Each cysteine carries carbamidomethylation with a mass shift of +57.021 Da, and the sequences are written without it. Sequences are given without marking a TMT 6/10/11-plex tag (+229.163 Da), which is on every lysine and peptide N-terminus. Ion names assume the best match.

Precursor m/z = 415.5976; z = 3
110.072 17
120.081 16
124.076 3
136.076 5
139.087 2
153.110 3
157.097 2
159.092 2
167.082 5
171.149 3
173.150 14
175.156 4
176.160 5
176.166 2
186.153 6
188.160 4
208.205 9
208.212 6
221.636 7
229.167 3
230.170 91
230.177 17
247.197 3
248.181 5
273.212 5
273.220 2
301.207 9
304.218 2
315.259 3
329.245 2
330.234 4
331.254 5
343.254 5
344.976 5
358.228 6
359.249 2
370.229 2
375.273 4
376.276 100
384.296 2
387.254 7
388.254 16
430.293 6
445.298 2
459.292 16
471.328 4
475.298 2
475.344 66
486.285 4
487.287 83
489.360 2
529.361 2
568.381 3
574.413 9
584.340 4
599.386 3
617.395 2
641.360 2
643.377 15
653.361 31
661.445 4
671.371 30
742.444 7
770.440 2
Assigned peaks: 376.28 = y1 +K | 475.34 = y2 +V | 574.41 = y3 +V | 661.45 = y4 +S | 487.29 = b2 +WA | 584.34 = b3 +P | 671.37 = b4 +S | 770.44 = b5 +V | 359.25 = y1-NH3 | 653.36 = b4-H2O | 388.25 = a1 | 459.29 = a2 | 643.38 = a4 | 742.44 = a5 | 159.09 = Imm-W | 230.17 = cleaved tag
Candidate: WAPSVVK [near certain]
Modified residues: only the fixed ones; Monoisotopic mass: 1243.7694 Da; Precursor mass error: +1.2 ppm; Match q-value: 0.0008; Observed mass: 1243.771 Da

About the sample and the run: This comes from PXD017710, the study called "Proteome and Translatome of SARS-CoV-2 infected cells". The sample is from Homo sapiens. Conditions of this sample: run type: fraction series; material: cells; fraction: 7. The protease here was trypsin. Spectra were recorded on Q Exactive HF using HCD fragmentation.